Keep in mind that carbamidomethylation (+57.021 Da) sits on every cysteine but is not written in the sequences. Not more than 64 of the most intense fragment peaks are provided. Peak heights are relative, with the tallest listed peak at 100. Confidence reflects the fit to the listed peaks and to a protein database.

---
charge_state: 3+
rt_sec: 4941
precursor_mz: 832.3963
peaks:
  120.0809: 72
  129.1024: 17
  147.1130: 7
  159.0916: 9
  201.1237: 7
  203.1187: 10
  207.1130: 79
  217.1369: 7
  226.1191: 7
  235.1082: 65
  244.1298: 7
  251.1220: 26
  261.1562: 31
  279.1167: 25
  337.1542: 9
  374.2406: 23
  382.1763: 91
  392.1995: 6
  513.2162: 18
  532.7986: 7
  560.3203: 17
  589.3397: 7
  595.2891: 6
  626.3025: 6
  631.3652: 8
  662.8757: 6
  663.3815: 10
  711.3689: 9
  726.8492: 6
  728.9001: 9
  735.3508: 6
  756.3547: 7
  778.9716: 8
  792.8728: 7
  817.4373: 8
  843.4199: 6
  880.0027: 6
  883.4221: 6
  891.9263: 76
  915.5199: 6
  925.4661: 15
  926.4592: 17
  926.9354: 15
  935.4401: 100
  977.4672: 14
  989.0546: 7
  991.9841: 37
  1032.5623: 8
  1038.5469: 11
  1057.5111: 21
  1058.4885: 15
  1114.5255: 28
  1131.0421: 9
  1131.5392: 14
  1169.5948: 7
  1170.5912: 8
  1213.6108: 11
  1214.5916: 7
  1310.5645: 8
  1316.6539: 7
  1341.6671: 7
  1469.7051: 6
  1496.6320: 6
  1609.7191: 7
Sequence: SFFMISPTDQQVHCWAWLNK
Reliability: 0.99
Modifications: only the fixed ones; Monoisotopic mass: 2494.1562 Da; Precursor mass error: +4.4 ppm; Explained intensity: 77%; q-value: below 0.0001; Protein: Pyruvate dehydrogenase phosphatase regulatory subunit, mitochondrial (Pdpr, Q7TSQ8); Protein positions: 584-603; Taxon: Mus musculus; Residues whose order the peaks leave open: S1-F2, P7-T8, Q11-V12
Peak assignments:
935.4401: y15++
382.1763: b3
207.1130: a2
891.9263: y14++
120.0809: F immonium
235.1082: b2
991.9841: y16++
261.1562: y2
1114.5255: y8
251.1220: int FM-CO
279.1167: int FM
374.2406: y3
1057.5111: y17++
513.2162: b4
560.3203: y4
129.1024: y1-H2O
926.9354: y15-NH3++
1131.5392: y18++ M+1
977.4672: y7
159.0916: W immonium
1131.0421: y18++
631.3652: y5
817.4373: y6
147.1130: y1
244.1298: y2-NH3
792.8728: y12++
201.1237: int IS
1341.6671: y10
392.1995: int FMI
726.8492: y11-NH3++
1469.7051: y11
626.3025: b5

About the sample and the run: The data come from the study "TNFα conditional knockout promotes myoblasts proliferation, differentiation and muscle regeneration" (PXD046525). Derived from Mus musculus. Peptides were generated by digestion with trypsin. Run on Orbitrap Exploris 480, fragmented with HCD.